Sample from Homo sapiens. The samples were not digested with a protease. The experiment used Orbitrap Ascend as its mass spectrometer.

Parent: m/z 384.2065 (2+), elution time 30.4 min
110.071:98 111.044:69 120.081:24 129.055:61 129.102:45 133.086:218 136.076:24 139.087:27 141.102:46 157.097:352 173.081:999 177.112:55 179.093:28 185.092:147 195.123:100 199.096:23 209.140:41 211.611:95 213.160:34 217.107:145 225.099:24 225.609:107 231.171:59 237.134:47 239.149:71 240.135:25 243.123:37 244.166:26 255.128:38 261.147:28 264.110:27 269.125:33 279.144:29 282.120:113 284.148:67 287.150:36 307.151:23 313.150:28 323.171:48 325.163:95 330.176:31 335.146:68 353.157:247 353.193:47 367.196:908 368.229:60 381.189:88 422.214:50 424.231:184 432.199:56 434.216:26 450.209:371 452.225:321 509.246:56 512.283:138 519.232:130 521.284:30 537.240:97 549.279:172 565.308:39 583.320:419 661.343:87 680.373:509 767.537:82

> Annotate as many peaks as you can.
231.17 y2 +VL
368.23 y3 +H
512.28 y5 +GS
583.32 y6 +A
680.37 y7 +P
185.09 b2 +SP
313.15 b4 +AG
537.24 b6 +SH
269.13 b6^2
213.16 y2-H2O
565.31 y6-H2O
519.23 b6-H2O
157.10 a2
509.25 a6
264.11 internal GSH-H2O
282.12 internal GSH
353.16 internal AGSH
381.19 internal GSHV
450.21 internal PAGSH
549.28 internal PAGSHV
110.07 imm H

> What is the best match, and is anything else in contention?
{"SPAGSHVL": "very strong, 99%"}

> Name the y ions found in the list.
y2, y3, y5, y6 and y7.

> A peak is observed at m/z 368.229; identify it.
The signal at m/z 368.229 corresponds to y3, namely the last 3 residues (HVL), charge 1+.